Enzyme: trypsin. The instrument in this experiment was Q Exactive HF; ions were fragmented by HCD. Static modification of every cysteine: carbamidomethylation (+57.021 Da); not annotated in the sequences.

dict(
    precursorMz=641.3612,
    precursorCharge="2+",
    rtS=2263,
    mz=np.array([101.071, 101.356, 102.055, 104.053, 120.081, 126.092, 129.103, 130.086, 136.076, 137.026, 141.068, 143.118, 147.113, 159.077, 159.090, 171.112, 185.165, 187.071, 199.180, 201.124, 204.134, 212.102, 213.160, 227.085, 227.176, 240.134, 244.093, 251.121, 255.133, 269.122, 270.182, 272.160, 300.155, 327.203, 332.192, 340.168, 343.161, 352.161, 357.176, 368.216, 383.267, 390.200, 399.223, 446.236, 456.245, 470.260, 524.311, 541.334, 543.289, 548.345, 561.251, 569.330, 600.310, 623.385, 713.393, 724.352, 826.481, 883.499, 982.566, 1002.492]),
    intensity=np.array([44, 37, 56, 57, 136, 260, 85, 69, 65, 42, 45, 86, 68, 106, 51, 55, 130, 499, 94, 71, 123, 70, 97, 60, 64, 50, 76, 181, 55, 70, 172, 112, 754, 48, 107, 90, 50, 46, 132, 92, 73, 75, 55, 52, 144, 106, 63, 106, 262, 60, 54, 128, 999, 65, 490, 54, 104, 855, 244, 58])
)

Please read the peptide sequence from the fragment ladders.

The precursor sits at m/z 641.3612 with charge 2+, so the neutral mass is 1280.708 Da.

y series from the C-terminal end, starting value H2O + H+ (19.018):
y1 147.113: +128.095 = K
y2 204.134: +57.021 = G
y? 332.192: +128.058 = maybe Q, or A + G; order not shown
y? 446.236: +114.044 = N
y? 543.289: +97.053 = P
y? 600.310: +57.021 = G
y? 713.393: +113.083 = L/I
y? 826.481: +113.088 = L/I
y? 883.499: +57.018 = G
y? 982.566: +99.067 = V
What is left from the last y ion to MH+: 299.15 = maybe L/I + W; order not shown

Here is the b series, read from the N-terminus and starting from a proton (1.007):
b? 187.071: +186.064 = maybe W, or A + D, or E + G; order not shown
b? 300.155: +113.084 = L/I
b? 399.223: +99.068 = V
b? 456.245: +57.022 = G
b? 569.330: +113.085 = L/I

These singly charged ions give only part of the sequence: {186.064}LVGLLGPN{128.058}GK. L stands for leucine or isoleucine, which have the same mass.

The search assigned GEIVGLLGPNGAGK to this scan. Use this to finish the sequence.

GE weighs 186.064, for the gap of 186.064.
GA weighs 128.059, for the gap of 128.058.
Whole peptide: calculated 1280.709 Da, measured 1280.708.

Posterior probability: 99%
Peak annotations:
- 102.055: imm E
- 129.103: y1-18
- 130.086: y1-17
- 143.118: int. GL-28
- 147.113: y1
- 159.077: a2
- 171.112: int. GL
- 185.165: int. IV-28
- 187.071: b2
- 199.180: int. LL-28
- 204.134: y2
- 212.102: int. PN
- 213.160: int. IV
- 227.176: int. LL
- 269.122: int. GPN
- 270.182: int. IVG
- 272.160: a3
- 300.155: b3
- 332.192: y4
- 383.267: int. IVGL
- 399.223: b4
- 446.236: y5
- 456.245: b5
- 541.334: a6
- 543.289: y6
- 569.330: b6
- 600.310: y7
- 713.393: y8
- 826.481: y9
- 883.499: y10
- 982.566: y11